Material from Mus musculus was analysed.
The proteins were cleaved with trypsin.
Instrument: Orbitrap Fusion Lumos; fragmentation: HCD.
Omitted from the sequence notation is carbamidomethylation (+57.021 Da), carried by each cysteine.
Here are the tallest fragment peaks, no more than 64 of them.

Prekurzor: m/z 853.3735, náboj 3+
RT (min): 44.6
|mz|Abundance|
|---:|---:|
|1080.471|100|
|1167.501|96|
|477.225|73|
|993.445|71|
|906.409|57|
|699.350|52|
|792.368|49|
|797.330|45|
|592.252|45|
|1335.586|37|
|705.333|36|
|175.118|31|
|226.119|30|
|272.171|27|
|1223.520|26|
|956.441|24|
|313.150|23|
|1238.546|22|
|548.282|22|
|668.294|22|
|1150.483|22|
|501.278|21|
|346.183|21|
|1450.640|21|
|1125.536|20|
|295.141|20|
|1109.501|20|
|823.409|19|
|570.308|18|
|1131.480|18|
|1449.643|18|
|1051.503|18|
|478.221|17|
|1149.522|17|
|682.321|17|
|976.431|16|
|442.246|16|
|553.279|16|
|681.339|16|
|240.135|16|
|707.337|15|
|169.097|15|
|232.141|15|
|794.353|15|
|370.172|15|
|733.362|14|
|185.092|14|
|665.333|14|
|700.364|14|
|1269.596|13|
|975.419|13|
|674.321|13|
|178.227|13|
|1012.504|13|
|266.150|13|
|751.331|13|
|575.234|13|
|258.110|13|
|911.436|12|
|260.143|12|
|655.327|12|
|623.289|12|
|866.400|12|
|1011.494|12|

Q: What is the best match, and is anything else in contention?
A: KMS[+79.9663]LQEPSQGGPASSSNSLDMNGR
Probability correct: 99%

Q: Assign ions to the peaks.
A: 1080.471 (y(10)), 1167.501 (y(11)), 477.225 (y(4)), 993.445 (y(9)), 906.409 (y(8)), 699.350 (b(6)-H3PO4), 792.368 (y(7)), 797.330 (b(6)), 592.252 (y(5)), 1335.586 (y(13)), 705.333 (y(6)), 175.118 (y(1)), 226.119 (GPA internal), 1223.520 (b(11)), 313.150 (PSQ internal), 1238.546 (y(12)), 668.294 (b(5)), 1150.483 (y(11)-NH3), 346.183 (y(3)), 1450.640 (y(15) isotope), 1125.536 (b(11)-H3PO4), 295.141 (PSQ-H2O internal), 570.308 (b(5)-H3PO4), 1449.643 (y(15)), 976.431 (y(9)-NH3), 442.246 (b(4)-H3PO4), 169.097 (PA internal), 232.141 (y(2)), 370.172 (PSQG internal), 185.092 (PS internal), 975.419 (y(9)-H2O), 1012.504 (b(9)-H3PO4 isotope), 575.234 (y(5)-NH3), 258.110 (QE internal), 260.143 (b(2)), 1011.494 (b(9)-H3PO4)

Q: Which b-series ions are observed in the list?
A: b2, b5, b6 and b11.

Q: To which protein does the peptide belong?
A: Calcium/calmodulin-dependent protein kinase kinase 2 (Camkk2, Q8C078), residues 97 to 120.

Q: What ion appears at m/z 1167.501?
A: The peak at m/z 1167.501 is assigned to y(11), which represents the last 11 residues (SSSNSLDMNGR), charge 1+.

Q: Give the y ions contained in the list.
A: y1, y2, y3, y4, y5, y6, y7, y8, y9, y10, y11, y12, y13 and y15.